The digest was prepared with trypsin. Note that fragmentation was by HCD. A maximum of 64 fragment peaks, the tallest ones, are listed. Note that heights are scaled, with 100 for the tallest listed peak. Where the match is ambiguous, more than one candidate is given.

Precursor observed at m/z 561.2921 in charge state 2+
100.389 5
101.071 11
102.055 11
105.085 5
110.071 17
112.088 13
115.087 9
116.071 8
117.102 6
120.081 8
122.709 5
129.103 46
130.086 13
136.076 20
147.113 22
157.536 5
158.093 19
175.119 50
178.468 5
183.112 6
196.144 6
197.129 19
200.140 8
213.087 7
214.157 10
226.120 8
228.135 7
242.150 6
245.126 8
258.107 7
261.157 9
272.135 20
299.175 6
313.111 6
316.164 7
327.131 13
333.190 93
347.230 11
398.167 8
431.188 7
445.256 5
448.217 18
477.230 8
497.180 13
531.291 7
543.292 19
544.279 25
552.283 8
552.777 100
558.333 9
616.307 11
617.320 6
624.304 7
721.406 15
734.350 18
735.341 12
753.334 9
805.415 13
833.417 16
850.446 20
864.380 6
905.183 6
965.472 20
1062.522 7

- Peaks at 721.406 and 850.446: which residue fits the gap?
  Gap 129.040: glutamate (E), residue mass 129.043.

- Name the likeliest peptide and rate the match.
  RDEYLGVGGR - 99%

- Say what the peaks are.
  102.055 = imm(E) | 112.088 = imm(R-NH3) | 136.076 = imm(Y) | 158.093 = y1-NH3+ | 175.119 = y1+ | 272.135 = b2+ | 445.256 = y5+ | 552.283 = parent-H2O++ | 552.777 = parent-NH3++ | 558.333 = y6+ | 721.406 = y7+ | 734.350 = b6+ | 833.417 = b7+ | 850.446 = y8+ | 965.472 = y9+

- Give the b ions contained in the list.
  b2, b6 and b7.

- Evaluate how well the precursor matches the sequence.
  Against the calculated m/z of 561.2885, the error is +6.3 ppm.

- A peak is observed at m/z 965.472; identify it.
  That's y9+ at m/z 965.472, in other words the last 9 residues (DEYLGVGGR), charge 1+.

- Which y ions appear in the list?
  y1, y5, y6, y7, y8 and y9.